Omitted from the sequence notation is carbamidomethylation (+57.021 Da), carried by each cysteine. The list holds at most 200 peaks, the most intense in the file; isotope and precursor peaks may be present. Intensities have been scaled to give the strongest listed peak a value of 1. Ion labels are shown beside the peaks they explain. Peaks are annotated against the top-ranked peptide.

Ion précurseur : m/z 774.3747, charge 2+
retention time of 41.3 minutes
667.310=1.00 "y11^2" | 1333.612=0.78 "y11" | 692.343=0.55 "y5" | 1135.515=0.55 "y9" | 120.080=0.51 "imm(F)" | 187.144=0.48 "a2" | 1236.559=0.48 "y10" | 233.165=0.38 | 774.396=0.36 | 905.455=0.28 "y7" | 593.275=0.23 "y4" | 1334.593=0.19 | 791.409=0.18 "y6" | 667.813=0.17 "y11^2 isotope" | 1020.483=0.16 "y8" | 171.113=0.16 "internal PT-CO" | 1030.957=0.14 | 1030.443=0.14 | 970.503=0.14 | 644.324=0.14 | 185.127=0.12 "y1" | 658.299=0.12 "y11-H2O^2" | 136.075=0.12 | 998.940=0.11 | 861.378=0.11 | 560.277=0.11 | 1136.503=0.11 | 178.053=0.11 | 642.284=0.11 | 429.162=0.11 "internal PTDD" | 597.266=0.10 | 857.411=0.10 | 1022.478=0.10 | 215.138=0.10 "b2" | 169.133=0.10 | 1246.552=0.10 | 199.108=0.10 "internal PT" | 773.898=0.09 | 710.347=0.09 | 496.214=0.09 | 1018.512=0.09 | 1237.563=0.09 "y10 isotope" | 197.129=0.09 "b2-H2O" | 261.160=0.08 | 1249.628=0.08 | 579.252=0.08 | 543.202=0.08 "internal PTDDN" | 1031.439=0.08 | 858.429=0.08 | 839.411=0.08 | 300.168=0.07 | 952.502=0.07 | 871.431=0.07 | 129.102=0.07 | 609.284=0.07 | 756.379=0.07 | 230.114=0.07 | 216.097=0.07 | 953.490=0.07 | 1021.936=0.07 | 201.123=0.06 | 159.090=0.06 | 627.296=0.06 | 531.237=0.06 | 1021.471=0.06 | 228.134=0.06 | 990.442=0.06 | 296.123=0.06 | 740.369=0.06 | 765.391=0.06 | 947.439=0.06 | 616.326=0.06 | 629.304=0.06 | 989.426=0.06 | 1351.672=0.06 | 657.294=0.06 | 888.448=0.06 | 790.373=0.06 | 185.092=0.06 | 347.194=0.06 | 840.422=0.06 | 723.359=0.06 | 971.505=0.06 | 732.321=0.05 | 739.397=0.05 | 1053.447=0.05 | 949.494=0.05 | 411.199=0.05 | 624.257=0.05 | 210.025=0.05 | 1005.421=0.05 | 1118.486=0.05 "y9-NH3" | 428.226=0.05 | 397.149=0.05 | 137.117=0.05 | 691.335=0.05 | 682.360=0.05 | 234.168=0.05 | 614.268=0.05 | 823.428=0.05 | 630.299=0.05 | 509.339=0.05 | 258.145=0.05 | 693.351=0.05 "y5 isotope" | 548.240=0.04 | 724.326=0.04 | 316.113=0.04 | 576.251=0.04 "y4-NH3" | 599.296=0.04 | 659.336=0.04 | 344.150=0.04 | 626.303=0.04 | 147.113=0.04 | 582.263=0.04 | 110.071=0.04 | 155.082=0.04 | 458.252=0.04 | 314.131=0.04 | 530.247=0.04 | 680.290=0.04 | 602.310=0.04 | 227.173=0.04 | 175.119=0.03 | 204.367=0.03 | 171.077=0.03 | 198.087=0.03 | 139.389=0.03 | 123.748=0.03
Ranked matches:
1) TIPTDDNVVCFTR(+10.01) (confidence 99%)
Mods: a heavy SILAC label on R13
Monoisotopic mass: 1546.7325 Da
Precursor mass error: +1.5 ppm
Explained intensity: 46%
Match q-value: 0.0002
Protein match: Retinaldehyde dehydrogenase 3 (ALDH1A3, P47895)
Protein positions: 155-167
Neutral mass: 1546.735 Da
Order not fixed by the main ion series: T1-I2, C10-T12

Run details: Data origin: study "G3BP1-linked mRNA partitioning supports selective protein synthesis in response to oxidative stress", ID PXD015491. The sample originates from Homo sapiens. The study asks how the stress granule nucleator G3BP1 partitions mRNAs and proteins under arsenite-induced oxidative stress in prostate cancer PC-3 cells. For proteomics, APEX proximity labelling compared heavy SILAC cells expressing APEX-G3BP1 with light SILAC cells expressing empty APEX vector, with or without arsenite. Biotinylated proteins were pulled down with streptavidin and the light and heavy samples were mixed per run. Sample details: strain: PC-3; material: cells; extract: streptavidin pull-down of APEX-biotinylated proteins; silac mix: light empty-vector APEX control and heavy APEX-G3BP1. Cleavage enzyme: trypsin. The mass spectrometer used was Orbitrap Fusion Lumos, with HCD as the fragmentation method.